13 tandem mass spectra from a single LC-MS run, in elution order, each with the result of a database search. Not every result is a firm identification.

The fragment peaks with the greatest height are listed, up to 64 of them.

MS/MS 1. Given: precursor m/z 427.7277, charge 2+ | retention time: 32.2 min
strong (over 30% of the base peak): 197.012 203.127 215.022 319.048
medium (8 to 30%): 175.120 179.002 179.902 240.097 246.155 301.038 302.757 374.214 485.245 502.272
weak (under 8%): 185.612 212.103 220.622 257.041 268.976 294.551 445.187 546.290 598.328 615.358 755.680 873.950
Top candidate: [Gln->pyro-Glu]-QQLQQAR (0.95)
Ion assignments: y1 175.120, a2 212.103, b2 240.097, y2 246.155, y3 374.214, y4-NH3 485.245, y4 502.272, y5-NH3 598.328, y5 615.358

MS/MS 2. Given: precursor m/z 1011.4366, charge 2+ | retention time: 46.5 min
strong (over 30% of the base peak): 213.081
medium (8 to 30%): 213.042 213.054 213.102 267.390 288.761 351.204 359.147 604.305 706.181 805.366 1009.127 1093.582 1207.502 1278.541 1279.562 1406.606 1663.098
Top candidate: DESGGGLGAAGSEEGGSPSTSGR (0.60)
Ion assignments: y6 604.305, y9 805.366, y13 1207.502, y14 1278.541, y16 1406.606

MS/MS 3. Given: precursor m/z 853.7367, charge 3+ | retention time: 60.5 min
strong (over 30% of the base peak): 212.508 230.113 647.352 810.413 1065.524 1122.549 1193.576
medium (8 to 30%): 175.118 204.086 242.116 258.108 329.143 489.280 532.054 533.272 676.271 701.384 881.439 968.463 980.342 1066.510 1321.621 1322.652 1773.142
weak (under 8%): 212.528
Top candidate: STSATTTTTSGNGAGAAGPSAYGTVQSR (0.90)
Protein match: non-specific serine/threonine protein kinase (CHLRE_12g544400v5, A0A2K3D6M8)
Protein positions: 674-701
Ion assignments: y1 175.118, b3-H2O 258.108, b4-H2O 329.143, y4 489.280, y10²⁺ 533.272, y6 647.352, y7 810.413, y8 881.439, y9 968.463, y10 1065.524, y11 1122.549, y12 1193.576, y14 1321.621

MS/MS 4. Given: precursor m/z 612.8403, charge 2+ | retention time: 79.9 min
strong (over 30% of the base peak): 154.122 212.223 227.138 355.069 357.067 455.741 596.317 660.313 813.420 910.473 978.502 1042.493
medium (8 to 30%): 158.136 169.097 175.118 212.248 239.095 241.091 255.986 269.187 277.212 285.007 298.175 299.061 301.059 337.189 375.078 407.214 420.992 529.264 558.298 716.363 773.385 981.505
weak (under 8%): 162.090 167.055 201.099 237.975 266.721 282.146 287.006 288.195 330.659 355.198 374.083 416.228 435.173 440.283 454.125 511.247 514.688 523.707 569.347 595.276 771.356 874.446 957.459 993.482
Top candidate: no peptide assigned

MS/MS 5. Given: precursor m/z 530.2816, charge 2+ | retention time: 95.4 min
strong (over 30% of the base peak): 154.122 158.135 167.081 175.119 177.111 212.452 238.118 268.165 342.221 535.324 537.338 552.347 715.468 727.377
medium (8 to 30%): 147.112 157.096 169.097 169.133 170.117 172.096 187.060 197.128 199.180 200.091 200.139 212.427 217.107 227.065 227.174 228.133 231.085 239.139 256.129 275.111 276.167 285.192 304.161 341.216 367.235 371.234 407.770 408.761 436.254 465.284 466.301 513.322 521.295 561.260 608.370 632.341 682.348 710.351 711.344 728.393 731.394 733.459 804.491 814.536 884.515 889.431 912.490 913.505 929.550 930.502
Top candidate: no reliable match

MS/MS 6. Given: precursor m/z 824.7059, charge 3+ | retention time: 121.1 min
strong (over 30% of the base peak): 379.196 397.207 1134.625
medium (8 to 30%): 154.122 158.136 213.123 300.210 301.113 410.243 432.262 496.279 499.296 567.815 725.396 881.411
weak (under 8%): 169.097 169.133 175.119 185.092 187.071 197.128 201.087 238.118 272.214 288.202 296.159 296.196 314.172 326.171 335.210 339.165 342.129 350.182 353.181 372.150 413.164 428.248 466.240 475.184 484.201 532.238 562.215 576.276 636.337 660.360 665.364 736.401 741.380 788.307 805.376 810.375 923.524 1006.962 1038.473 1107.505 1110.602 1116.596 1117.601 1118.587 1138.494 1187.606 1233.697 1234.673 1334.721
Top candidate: no reliable match

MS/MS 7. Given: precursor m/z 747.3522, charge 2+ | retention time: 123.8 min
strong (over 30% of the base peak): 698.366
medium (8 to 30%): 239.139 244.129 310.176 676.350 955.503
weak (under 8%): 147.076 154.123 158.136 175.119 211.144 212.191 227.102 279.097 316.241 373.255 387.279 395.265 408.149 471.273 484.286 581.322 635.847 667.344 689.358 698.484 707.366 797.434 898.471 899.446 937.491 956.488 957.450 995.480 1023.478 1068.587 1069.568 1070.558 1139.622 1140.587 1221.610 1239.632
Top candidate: unidentified

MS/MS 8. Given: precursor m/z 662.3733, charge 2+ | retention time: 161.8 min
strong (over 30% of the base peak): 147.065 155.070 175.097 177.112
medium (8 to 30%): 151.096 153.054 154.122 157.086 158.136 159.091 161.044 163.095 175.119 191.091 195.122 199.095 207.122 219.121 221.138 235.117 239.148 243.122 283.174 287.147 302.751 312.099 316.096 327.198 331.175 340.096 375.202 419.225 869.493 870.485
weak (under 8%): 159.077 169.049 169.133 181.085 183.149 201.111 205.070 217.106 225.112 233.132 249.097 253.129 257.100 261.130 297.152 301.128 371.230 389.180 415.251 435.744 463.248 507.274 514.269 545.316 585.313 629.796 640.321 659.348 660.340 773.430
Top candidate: no reliable match

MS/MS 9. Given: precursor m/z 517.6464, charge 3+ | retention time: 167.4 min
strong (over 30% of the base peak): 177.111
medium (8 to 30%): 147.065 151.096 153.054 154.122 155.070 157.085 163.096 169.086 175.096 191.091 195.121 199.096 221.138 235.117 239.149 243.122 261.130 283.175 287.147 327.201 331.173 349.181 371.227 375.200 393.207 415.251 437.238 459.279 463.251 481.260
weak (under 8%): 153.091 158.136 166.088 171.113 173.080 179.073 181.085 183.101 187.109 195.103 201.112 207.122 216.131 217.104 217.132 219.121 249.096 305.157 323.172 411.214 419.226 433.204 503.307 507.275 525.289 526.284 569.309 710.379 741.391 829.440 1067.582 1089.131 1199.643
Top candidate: no confident match

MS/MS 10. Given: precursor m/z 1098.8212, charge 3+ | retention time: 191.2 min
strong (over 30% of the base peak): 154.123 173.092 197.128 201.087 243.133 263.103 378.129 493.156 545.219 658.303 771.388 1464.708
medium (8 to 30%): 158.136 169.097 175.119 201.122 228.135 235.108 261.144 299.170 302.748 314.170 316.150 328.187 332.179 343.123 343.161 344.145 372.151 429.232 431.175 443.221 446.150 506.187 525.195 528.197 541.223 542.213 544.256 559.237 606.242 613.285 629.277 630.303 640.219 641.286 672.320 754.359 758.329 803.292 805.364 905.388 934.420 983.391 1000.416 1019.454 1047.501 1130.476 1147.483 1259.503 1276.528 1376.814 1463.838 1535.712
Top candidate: no peptide assigned

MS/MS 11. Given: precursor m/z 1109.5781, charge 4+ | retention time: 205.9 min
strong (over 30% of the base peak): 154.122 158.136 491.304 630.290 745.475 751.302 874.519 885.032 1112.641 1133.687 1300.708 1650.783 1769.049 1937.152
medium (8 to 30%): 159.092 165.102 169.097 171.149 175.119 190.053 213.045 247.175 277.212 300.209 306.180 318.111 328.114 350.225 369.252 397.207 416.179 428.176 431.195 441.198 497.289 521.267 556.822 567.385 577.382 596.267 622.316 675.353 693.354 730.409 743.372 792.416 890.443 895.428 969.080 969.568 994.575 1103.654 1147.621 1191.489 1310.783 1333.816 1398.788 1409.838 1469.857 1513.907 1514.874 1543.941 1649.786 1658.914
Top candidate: unknown

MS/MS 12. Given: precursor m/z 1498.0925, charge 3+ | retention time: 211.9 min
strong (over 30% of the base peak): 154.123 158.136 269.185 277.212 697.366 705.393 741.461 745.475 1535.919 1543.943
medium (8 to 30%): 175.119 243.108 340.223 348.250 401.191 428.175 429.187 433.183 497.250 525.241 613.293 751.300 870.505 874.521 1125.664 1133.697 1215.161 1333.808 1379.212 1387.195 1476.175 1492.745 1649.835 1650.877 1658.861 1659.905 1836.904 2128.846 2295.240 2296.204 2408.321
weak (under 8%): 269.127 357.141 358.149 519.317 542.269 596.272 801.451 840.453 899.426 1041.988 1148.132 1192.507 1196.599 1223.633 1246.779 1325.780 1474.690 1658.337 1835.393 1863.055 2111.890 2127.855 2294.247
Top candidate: unknown

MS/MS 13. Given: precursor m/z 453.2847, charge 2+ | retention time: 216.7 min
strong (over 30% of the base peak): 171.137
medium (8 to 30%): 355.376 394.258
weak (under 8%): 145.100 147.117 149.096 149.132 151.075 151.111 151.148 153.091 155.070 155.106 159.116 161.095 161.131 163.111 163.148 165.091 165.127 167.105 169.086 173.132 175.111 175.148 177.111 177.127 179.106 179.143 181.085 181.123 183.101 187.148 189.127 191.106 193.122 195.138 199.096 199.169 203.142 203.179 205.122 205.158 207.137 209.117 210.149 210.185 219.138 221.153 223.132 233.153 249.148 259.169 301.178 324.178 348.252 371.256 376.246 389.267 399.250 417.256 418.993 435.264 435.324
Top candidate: unassigned

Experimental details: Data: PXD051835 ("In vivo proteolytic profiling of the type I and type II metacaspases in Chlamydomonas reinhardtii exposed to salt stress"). The biological source of the sample is Chlamydomonas reinhardtii. Cell lysis, protein N-termini and lysines butyrylated with light (wild type) or heavy 13C4 (mutant) NHS-butyrate, 1:1 mixing, ArgC-like trypsin digestion, SCX N-terminal peptide enrichment, methionine oxidation; nanoLC C18, Q Exactive HF DDA top-8. Cleavage enzyme: trypsin. Spectra were recorded on Q Exactive HF using HCD fragmentation.